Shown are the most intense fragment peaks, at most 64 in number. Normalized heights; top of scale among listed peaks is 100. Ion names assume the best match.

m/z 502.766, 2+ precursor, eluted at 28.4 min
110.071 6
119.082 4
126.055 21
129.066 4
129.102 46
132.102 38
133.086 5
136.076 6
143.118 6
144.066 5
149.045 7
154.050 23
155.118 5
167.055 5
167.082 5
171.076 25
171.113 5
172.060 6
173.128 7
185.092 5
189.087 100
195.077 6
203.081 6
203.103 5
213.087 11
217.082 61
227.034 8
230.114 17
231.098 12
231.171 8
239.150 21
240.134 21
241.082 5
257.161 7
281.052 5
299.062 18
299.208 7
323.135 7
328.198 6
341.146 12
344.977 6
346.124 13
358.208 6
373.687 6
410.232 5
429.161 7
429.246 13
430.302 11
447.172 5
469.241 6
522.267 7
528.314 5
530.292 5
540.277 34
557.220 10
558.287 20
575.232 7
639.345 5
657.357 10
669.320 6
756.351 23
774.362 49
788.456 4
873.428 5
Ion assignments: y1 +L (132.102), y2 +V (231.171), y4 +KA (430.302), y7 +ETQ (788.456), b2 +SE (217.082), b3 +E (346.124), b4 +T (447.172), b5 +Q (575.232), b7 +KA (774.362), b8 +V (873.428), b4-H2O (429.161), b5-H2O (557.220), b7-H2O (756.351), a2 (189.087), int AV-CO (143.118), int AV (171.113), int ET-CO (203.103), int ET-H2O (213.087), int TQ (230.114), int ET (231.098), int QK (257.161), int KAV (299.208), int QKA (328.198), int TQK (358.208), int TQKA (429.246)
Candidate: SEETQKAVL - 0.99
Modified residues: none
Theoretical neutral mass: 1003.5186 Da
Share of listed intensity explained: 51%
Bond coverage: 6 of 8
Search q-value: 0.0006
Source protein: ERO1-like protein alpha (ERO1A, Q96HE7)
Protein's organism: Homo sapiens
Neutral mass: 1003.517 Da

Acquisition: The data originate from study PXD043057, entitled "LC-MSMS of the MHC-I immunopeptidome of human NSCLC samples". Material from Homo sapiens was analysed. The sample: material: lung tumor tissue; clinical group: non-small cell lung carcinoma; extract: MHC class I immunoprecipitation (W6/32), eluted peptides. The peptides were not produced by a protease digestion step. The instrument used was orbitrap.